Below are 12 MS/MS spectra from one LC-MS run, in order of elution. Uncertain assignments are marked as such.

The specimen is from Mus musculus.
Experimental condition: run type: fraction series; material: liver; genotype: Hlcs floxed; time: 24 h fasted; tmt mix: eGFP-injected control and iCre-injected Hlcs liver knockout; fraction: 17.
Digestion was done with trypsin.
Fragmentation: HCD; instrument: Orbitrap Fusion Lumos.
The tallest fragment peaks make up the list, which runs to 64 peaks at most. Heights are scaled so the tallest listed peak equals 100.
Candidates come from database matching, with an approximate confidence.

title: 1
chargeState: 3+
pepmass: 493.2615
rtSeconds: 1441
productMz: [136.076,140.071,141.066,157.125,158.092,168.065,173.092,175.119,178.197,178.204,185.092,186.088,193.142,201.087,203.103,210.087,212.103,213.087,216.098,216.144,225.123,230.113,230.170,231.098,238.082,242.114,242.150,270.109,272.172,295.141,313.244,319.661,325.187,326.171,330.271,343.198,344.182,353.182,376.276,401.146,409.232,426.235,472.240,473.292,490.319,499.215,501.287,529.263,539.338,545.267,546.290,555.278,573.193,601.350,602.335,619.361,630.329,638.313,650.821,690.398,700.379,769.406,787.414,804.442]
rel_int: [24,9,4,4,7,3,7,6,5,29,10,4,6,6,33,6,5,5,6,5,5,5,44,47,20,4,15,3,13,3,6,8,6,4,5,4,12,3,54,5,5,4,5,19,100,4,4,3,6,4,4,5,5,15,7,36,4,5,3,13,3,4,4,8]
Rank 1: TELQTTNAENK(tmt)
Estimated confidence: almost certain, 99%
Calculated mass: 1476.7623 Da | Intensity explained: 66% | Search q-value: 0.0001 | Protein: Solute carrier family 4 (anion exchanger), member 1, adaptor protein (Slc4a1ap, E9PX68) | Observed mass: 1476.763 Da
Annotated peaks: 158.092 [NA-CO internal], 173.092 [AE-CO internal], 186.088 [NA internal], 201.087 [AE internal], 203.103 [a2], 212.103 [QT-H2O internal], 213.087 [b2-H2O], 216.098 [TN internal], 230.113 [QT internal], 230.170 [whole tag], 231.098 [b2], 242.150 [LQ internal], 325.187 [LQT-H2O internal], 326.171 [b3-H2O], 343.198 [LQT internal], 344.182 [b3], 376.276 [y1], 472.240 [b4], 473.292 [y2-NH3], 490.319 [y2], 555.278 [b5-H2O], 601.350 [y3-H2O], 602.335 [y3-NH3], 619.361 [y3], 690.398 [y4], 787.414 [y5-NH3], 804.442 [y5]

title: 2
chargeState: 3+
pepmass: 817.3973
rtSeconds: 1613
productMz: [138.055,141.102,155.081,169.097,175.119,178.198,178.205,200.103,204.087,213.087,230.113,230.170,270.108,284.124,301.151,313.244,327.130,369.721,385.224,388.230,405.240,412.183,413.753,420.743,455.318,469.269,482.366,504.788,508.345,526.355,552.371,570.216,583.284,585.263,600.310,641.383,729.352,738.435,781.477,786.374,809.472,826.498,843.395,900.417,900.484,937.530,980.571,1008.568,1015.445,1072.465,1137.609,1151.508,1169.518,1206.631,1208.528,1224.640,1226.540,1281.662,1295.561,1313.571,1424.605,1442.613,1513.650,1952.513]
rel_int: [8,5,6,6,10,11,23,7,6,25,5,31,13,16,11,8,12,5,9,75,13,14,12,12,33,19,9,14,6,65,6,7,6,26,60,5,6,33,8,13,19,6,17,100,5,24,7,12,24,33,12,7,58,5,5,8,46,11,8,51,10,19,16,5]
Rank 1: K(tmt)PAPDAQAESGPGDGGGEPDGGVR
Estimated confidence: almost certain, 99%
Calculated mass: 2449.1672 Da | Intensity explained: 87% | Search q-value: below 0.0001 | Protein: La-related protein 1 (Larp1, Q6ZQ58) | Observed mass: 2449.170 Da
Annotated peaks: 141.102 [PA-CO internal], 155.081 [GP internal], 169.097 [PA internal], 175.119 [y1], 200.103 [AQ internal], 213.087 [PD internal], 230.170 [whole tag], 270.108 [PGD internal], 284.124 [APD internal], 327.130 [GPGD internal], 369.721 [b5++], 388.230 [y4], 405.240 [b6++], 412.183 [PDAQ internal], 455.318 [b2], 469.269 [b7++], 504.788 [b8++], 508.345 [b3-H2O], 526.355 [b3], 583.284 [y6-NH3], 585.263 [y13++], 600.310 [y6], 729.352 [y7], 738.435 [b5], 781.477 [a6], 786.374 [y8], 809.472 [b6], 843.395 [y9], 900.417 [y10], 937.530 [b7], 980.571 [a8], 1008.568 [b8], 1015.445 [y11], 1072.465 [y12], 1137.609 [b9], 1151.508 [y13-H2O], 1169.518 [y13], 1206.631 [b10-H2O], 1208.528 [y14-H2O], 1224.640 [b10], 1226.540 [y14], 1281.662 [b11], 1295.561 [y15-H2O], 1313.571 [y15], 1424.605 [y16-H2O], 1442.613 [y16], 1513.650 [y17]

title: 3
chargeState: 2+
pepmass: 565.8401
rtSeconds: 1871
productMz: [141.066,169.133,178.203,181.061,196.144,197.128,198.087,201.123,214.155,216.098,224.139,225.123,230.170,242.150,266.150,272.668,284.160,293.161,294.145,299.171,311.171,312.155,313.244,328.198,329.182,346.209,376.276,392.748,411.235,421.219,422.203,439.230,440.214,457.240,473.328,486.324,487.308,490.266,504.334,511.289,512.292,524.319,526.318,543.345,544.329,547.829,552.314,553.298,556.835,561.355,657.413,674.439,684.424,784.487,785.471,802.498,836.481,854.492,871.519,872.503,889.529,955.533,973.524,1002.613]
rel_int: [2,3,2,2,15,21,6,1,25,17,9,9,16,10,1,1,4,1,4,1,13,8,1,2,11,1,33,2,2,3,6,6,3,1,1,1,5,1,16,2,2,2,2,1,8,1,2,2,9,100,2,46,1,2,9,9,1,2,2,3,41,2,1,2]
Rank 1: QLSQLGQK(tmt)
Estimated confidence: almost certain, 99%
Calculated mass: 1129.6658 Da | Intensity explained: 82% | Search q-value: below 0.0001 | Protein: Sec1 family domain-containing protein 1 (Scfd1, Q8BRF7) | Observed mass: 1129.666 Da
Annotated peaks: 198.087 [SQ-H2O internal], 201.123 [LS internal], 214.155 [a2], 216.098 [SQ internal], 224.139 [b2-H2O], 225.123 [b2-NH3], 230.170 [whole tag], 242.150 [b2], 299.171 [QLG internal], 311.171 [b3-H2O], 312.155 [b3-NH3], 329.182 [b3], 376.276 [y1], 439.230 [b4-H2O], 440.214 [b4-NH3], 457.240 [b4], 486.324 [y2-H2O], 487.308 [y2-NH3], 504.334 [y2], 543.345 [y3-H2O], 544.329 [y3-NH3], 552.314 [b5-H2O], 553.298 [b5-NH3], 556.835 [precursor-H2O++], 561.355 [y3], 657.413 [y4-NH3], 674.439 [y4], 785.471 [y5-NH3], 802.498 [y5], 871.519 [y6-H2O], 872.503 [y6-NH3], 889.529 [y6], 1002.613 [y7]

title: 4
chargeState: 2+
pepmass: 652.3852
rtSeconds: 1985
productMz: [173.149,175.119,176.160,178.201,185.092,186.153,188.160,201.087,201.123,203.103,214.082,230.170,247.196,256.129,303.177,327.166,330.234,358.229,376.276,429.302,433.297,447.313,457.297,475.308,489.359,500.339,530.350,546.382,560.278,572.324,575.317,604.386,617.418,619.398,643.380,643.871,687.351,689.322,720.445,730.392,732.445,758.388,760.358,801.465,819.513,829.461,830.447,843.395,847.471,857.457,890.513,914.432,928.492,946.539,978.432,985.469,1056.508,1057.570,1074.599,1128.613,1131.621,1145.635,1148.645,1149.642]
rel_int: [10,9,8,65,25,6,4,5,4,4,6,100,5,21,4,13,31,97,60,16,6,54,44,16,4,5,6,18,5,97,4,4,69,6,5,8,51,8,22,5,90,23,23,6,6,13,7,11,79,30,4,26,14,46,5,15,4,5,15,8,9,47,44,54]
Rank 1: (tmt)-QVN(deam)DAVAK(tmt)
Estimated confidence: almost certain, 99%
Calculated mass: 1302.7549 Da | Intensity explained: 63% | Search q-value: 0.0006 | Protein: Succinate-semialdehyde dehydrogenase, mitochondrial (Aldh5a1, Q8BWF0) | Observed mass: 1302.756 Da
Annotated peaks: 230.170 [whole tag], 330.234 [a1], 358.229 [b1], 376.276 [y1], 429.302 [a2], 447.313 [y2], 457.297 [b2], 546.382 [y3], 572.324 [b3], 617.418 [y4], 643.380 [precursor-H2O++], 643.871 [precursor-NH3++], 687.351 [b4], 730.392 [a5], 732.445 [y5], 758.388 [b5], 829.461 [y6-H2O], 830.447 [y6-NH3], 847.471 [y6], 857.457 [b6], 928.492 [b7], 946.539 [y7]

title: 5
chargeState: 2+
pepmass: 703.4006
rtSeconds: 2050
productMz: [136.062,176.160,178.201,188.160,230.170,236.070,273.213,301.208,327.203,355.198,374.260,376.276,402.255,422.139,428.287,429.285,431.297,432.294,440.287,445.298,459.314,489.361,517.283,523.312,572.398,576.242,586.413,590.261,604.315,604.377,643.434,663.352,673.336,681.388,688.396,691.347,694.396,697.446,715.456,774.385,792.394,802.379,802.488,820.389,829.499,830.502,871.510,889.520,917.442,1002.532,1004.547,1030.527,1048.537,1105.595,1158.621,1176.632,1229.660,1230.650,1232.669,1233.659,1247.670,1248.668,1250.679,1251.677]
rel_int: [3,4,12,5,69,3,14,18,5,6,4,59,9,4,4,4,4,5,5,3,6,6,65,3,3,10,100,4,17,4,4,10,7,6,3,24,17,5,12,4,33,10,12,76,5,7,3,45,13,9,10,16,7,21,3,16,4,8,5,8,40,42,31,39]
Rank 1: (tmt)-ATDSSEPLK(tmt)
Estimated confidence: almost certain, 99%
Calculated mass: 1404.7866 Da | Intensity explained: 68% | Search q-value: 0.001 | Protein: CCA tRNA nucleotidyltransferase 1, mitochondrial (Trnt1, Q8K1J6) | Observed mass: 1404.787 Da
Annotated peaks: 230.170 [whole tag], 273.213 [a1], 301.208 [b1], 374.260 [a2], 376.276 [y1], 402.255 [b2], 489.361 [y2], 517.283 [b3], 586.413 [y3], 604.315 [b4], 663.352 [a5], 673.336 [b5-H2O], 691.347 [b5], 694.396 [precursor-H2O++], 697.446 [y4-H2O], 715.456 [y4], 792.394 [a6], 802.379 [b6-H2O], 802.488 [y5], 820.389 [b6], 871.510 [y6-H2O], 889.520 [y6], 917.442 [b7], 1002.532 [a8], 1004.547 [y7], 1030.527 [b8], 1105.595 [y8]

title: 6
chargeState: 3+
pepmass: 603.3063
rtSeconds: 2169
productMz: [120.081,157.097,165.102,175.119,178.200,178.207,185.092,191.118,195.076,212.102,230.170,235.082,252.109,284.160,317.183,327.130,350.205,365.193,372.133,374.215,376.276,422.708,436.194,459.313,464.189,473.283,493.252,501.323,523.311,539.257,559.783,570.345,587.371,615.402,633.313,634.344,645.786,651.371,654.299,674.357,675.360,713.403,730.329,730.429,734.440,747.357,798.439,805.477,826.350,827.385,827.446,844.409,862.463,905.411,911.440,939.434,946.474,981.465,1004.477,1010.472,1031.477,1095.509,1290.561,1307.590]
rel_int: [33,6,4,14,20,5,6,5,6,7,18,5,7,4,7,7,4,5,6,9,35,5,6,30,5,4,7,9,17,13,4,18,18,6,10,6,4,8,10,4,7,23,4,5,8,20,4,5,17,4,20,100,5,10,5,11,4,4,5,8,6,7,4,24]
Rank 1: no reliable match
Observed mass: 1806.897 Da

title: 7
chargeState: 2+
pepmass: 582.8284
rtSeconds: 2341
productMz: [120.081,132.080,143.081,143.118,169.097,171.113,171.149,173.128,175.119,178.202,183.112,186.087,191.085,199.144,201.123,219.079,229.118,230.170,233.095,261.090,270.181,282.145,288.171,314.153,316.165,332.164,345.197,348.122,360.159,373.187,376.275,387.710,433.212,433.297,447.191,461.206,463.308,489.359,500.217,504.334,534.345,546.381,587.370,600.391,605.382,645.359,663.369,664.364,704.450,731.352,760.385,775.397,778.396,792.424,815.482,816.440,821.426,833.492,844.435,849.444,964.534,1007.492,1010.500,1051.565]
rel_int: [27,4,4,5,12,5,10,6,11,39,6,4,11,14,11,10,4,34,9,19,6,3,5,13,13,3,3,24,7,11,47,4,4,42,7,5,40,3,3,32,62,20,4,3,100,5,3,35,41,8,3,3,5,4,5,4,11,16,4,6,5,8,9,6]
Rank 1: ISMEVAASK(tmt)
Estimated confidence: almost certain, 99%
Calculated mass: 1163.6423 Da | Intensity explained: 58% | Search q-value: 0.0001 | Protein: 1-acyl-sn-glycerol-3-phosphate acyltransferase gamma (Agpat3, Q9D517) | Observed mass: 1163.642 Da
Annotated peaks: 143.081 [AA internal], 143.118 [VA-CO internal], 171.113 [VA internal], 173.128 [a2], 183.112 [b2-H2O], 191.085 [SM-CO internal], 201.123 [b2], 219.079 [SM internal], 229.118 [EV internal], 230.170 [whole tag], 233.095 [ME-CO internal], 261.090 [ME internal], 314.153 [b3-H2O], 332.164 [b3], 348.122 [SME internal], 360.159 [MEV internal], 376.275 [y1], 433.212 [a4], 447.191 [SMEV internal], 461.206 [b4], 463.308 [y2], 534.345 [y3], 587.370 [y4-H2O], 605.382 [y4], 704.450 [y5], 815.482 [y6-H2O], 833.492 [y6], 964.534 [y7], 1051.565 [y8]

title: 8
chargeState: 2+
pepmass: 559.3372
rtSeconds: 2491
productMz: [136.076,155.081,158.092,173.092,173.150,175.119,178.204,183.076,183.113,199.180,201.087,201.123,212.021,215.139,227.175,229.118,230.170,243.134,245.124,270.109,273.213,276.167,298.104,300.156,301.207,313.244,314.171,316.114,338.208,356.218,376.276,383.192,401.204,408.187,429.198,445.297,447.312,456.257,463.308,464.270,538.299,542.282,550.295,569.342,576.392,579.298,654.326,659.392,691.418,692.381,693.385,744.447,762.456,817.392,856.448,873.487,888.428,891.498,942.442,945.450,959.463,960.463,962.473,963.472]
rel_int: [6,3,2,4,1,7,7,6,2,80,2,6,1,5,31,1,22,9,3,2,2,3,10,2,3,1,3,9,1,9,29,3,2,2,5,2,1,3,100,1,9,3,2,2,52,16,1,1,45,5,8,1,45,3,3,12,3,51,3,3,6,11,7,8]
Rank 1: LIEADISK(tmt)
Estimated confidence: almost certain, 99%
Calculated mass: 1116.6593 Da | Intensity explained: 79% | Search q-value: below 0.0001 | Protein: CDK5 regulatory subunit-associated protein 3 (Cdk5rap3, Q99LM2) | Observed mass: 1116.660 Da
Annotated peaks: 173.092 [EA-CO internal], 183.076 [EA-H2O internal], 183.113 [IS-H2O internal], 199.180 [a2], 201.087 [EA internal], 201.123 [IS internal], 215.139 [IE-CO internal], 227.175 [b2], 229.118 [DI internal], 230.170 [whole tag], 243.134 [IE internal], 298.104 [EAD-H2O internal], 300.156 [ADI internal], 314.171 [IEA internal], 316.114 [EAD internal], 338.208 [b3-H2O], 356.218 [b3], 376.276 [y1], 429.198 [IEAD internal], 445.297 [y2-H2O], 463.308 [y2], 542.282 [b5], 576.392 [y3], 691.418 [y4], 744.447 [y5-H2O], 762.456 [y5], 873.487 [y6-H2O], 891.498 [y6]

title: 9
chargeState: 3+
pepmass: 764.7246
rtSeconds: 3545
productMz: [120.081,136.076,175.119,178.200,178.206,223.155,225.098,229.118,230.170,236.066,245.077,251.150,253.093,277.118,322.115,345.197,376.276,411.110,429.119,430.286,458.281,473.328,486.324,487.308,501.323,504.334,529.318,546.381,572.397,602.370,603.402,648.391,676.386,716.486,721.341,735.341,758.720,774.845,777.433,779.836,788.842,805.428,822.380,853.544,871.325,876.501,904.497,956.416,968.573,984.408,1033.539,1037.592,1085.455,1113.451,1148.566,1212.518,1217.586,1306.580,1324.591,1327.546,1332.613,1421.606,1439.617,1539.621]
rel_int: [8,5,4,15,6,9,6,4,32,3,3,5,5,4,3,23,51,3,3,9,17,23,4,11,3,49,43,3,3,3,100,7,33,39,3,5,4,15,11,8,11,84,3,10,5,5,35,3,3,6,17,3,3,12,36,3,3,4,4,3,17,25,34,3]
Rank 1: none found
Observed mass: 2291.152 Da

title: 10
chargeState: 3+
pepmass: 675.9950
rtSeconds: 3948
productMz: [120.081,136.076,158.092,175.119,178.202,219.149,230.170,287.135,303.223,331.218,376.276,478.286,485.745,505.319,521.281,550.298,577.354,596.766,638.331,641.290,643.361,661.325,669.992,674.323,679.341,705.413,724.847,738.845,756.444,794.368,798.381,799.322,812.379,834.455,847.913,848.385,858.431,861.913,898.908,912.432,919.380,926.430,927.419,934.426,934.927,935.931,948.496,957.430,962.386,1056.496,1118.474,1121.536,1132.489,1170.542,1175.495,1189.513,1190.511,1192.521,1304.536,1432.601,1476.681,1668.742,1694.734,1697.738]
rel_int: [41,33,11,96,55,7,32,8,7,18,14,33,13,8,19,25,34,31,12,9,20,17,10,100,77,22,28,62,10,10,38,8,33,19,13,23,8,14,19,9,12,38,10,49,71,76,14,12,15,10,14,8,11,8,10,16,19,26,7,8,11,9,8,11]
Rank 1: unknown
Observed mass: 2024.963 Da

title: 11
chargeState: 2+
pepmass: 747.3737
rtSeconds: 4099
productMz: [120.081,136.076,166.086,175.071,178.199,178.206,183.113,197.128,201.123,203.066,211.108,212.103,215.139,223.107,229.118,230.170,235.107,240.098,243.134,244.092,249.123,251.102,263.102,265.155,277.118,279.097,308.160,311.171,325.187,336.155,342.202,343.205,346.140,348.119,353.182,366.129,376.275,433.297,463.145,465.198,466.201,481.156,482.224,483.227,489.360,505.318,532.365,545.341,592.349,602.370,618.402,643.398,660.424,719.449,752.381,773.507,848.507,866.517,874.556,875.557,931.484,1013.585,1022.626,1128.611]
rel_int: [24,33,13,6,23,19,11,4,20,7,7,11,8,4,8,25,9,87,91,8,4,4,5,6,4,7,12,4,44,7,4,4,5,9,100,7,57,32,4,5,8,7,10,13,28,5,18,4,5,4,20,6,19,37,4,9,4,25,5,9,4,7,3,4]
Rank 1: DSYDFFTEIK(tmt)
Estimated confidence: almost certain, 99%
Calculated mass: 1492.7289 Da | Intensity explained: 30% | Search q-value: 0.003 | Protein: 2-aminomuconic semialdehyde dehydrogenase (Aldh8a1, Q8BH00) | Observed mass: 1492.733 Da
Annotated peaks: 120.081 [immonium F], 136.076 [immonium Y], 175.071 [a2], 203.066 [b2], 230.170 [whole tag], 348.119 [b3-H2O], 366.129 [b3], 376.275 [y1], 463.145 [b4-H2O], 481.156 [b4], 489.360 [y2], 618.402 [y3], 719.449 [y4], 848.507 [y5-H2O], 866.517 [y5], 1013.585 [y6], 1128.611 [y7]

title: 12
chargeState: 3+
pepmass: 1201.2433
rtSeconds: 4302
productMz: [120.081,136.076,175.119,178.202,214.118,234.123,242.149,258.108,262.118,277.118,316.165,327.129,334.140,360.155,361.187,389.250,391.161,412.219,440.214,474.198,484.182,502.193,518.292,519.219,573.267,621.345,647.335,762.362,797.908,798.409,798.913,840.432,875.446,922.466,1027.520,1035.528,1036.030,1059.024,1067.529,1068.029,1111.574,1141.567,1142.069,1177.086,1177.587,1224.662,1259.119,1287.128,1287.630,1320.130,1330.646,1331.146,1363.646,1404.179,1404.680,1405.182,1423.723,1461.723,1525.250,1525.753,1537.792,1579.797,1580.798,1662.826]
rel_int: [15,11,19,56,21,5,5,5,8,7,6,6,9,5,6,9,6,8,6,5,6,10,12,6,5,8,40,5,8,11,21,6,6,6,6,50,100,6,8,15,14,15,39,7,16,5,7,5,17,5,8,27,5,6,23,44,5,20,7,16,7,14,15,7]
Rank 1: VNFEGALFSGYAPDGGLYM(ox)PEELPRLDEETLR
Estimated confidence: highly likely, 90%
Calculated mass: 3600.7083 Da | Intensity explained: 49% | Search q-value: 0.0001 | Protein: Threonine synthase-like 2 (Thnsl2, Q80W22) | Observed mass: 3600.708 Da
Annotated peaks: 120.081 [immonium F], 136.076 [immonium Y], 175.119 [y1], 214.118 [b2], 242.149 [GAL internal], 258.108 [EGA internal], 327.129 [PDGG internal], 334.140 [FEG internal], 361.187 [b3], 389.250 [y3], 391.161 [NFE internal], 440.214 [PDGGL internal], 518.292 [y4], 621.345 [y10++], 647.335 [y5], 762.362 [y6], 798.913 [y13++], 875.446 [y7], 1035.528 [y18-CH4SO++], 1036.030 [y18-CH4SO++ isotope], 1067.529 [y18++], 1068.029 [y18++ isotope], 1111.574 [y9-NH3], 1224.662 [y10-NH3], 1579.797 [y13-NH3], 1580.798 [y13-NH3 isotope]